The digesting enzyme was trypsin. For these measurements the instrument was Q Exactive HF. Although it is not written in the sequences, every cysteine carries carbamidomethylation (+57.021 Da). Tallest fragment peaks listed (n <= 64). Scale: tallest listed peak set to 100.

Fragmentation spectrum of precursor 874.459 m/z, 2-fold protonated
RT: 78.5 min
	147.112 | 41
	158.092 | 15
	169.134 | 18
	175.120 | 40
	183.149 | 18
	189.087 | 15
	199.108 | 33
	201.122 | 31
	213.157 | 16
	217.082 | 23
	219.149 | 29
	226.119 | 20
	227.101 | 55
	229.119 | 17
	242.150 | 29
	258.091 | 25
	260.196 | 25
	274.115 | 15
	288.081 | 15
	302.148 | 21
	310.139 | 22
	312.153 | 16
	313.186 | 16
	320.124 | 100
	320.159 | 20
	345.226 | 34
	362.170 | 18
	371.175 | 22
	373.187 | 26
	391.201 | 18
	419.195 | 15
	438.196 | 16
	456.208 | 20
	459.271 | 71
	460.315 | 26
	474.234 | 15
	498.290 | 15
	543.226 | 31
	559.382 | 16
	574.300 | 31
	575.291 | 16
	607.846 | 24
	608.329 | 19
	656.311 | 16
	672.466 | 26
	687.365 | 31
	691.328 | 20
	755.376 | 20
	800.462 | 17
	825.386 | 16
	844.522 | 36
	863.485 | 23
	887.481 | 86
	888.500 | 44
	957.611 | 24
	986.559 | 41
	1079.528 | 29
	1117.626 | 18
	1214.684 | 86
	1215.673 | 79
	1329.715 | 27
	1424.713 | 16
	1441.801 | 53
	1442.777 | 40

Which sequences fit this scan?
GDFVDPCLGDLVSILK
Conf.: fairly high

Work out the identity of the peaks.
147.11 y1, 260.20 y2, 312.15 int(VDP), 320.12 b3, 362.17 int(DFV), 371.18 int(PCL), 391.20 a4, 419.20 b4, 460.32 y4, 543.23 int(PCLGD), 559.38 y5, 607.85 y11++, 656.31 int(PCLGDL), 672.47 y6, 844.52 y8, 957.61 y9, 1117.63 y10, 1214.68 y11, 1329.72 y12

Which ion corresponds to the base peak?
m/z 320.124 represents b3, namely the first 3 residues (GDF), charge 1+.

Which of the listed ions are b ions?
b3 and b4.

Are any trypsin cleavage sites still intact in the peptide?
It has none.